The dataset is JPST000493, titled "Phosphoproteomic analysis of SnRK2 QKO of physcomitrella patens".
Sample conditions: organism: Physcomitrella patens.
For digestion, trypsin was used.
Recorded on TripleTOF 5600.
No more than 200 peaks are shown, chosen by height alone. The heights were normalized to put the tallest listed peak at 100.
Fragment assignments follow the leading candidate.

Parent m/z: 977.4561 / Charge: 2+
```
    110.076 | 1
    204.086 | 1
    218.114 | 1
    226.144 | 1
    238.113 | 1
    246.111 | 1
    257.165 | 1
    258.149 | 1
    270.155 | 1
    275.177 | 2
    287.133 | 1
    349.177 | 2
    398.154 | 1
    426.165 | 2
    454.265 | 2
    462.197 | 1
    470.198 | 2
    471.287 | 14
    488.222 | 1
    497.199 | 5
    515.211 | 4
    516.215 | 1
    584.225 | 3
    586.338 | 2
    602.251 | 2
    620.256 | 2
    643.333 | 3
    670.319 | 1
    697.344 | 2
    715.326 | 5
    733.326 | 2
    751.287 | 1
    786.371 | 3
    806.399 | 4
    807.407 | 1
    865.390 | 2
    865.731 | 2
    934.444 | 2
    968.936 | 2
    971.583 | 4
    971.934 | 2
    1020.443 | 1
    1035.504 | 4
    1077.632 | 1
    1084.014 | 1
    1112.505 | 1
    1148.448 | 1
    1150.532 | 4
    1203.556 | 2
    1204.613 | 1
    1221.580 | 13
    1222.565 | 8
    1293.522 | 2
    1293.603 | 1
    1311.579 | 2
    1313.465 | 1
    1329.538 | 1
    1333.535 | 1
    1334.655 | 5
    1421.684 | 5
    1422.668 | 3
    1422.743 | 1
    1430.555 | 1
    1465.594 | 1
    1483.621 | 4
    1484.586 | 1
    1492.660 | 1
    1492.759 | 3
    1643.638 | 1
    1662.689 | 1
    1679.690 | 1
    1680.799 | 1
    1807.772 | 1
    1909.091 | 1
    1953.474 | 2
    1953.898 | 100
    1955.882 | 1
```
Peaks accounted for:
- precursor, 1953.898
- y_4, 471.287
- y_11, 1221.580
- y_13, 1421.684
- y_12, 1334.655
- b_8-H2O, 715.326
- y_7, 806.399
- y_10, 1150.532
- b_6-H2O, 515.211
- y_9, 1035.504
- b_15, 1483.621
- y_6, 643.333
- b_9-H2O, 786.371
- b_13, 1311.579
- b_7, 620.256
- y_2, 275.177
- precursor-NH3++, 968.936
- y_11-H2O, 1203.556
- y_8, 934.444
- y_4-NH3, 454.265
- b_7-H2O, 602.251
- b_8, 733.326
- b_11, 1020.443
- y_2-NH3, 258.149
- b_15-H2O, 1465.594
- b_17-NH3, 1662.689
- b_18, 1807.772
- y_7 iso1, 807.407
- b_6-H2O iso1, 516.215
Proposed peptide: ESSGTASLADTQYGDPVQK (high)
PTMs: none
Chemical formula: C81H128N22O34
Calculated monoisotopic mass: 1952.8963 Da
Error: +0.7 ppm
Explained intensity: 72%
Bonds covered: 11 of 18
Measured neutral mass: 1952.898 Da